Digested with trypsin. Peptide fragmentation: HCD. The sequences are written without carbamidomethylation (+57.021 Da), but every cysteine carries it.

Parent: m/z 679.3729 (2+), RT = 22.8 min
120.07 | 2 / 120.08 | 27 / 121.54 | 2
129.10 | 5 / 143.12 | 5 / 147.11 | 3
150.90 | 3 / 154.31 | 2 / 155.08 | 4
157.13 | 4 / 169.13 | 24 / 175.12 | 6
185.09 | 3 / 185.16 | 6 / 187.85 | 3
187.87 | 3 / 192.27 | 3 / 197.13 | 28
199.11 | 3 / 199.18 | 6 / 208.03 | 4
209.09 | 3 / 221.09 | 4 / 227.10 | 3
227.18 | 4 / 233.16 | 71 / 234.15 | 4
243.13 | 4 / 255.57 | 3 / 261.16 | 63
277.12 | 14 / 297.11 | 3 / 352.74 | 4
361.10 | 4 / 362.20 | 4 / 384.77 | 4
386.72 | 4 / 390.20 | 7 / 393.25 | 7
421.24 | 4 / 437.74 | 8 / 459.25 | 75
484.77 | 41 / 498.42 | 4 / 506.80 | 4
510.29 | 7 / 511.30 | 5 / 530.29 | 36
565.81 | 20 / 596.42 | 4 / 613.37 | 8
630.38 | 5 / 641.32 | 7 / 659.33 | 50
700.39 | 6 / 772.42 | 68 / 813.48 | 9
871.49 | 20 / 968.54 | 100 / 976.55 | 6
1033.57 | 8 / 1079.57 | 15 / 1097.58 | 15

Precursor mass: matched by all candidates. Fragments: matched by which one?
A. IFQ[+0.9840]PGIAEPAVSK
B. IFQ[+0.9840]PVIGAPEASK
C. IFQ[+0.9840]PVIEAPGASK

C fits best. The counts of b and y ions that match are 8 for A, 11 for B and 14 for C.

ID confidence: 99%
Fragment annotation: immonium F 120.08 | y1-H2O 129.10 | y1 147.11 | int PG 155.08 | int PV-CO 169.13 | int PV 197.13 | int Q[+0.9840]P-CO 199.11 | int Q[+0.9840]P 227.10 | a2 233.16 | y2 234.15 | int IE 243.13 | b2 261.16 | int FQ[+0.9840] 277.12 | y4 362.20 | y8++ 386.72 | b3 390.20 | y5 459.25 | y10++ 484.77 | int PVIEA 510.29 | y6 530.29 | y7-H2O 641.32 | y7 659.33 | y8 772.42 | y9 871.49 | y10 968.54 | y11-H2O 1079.57 | y11 1097.58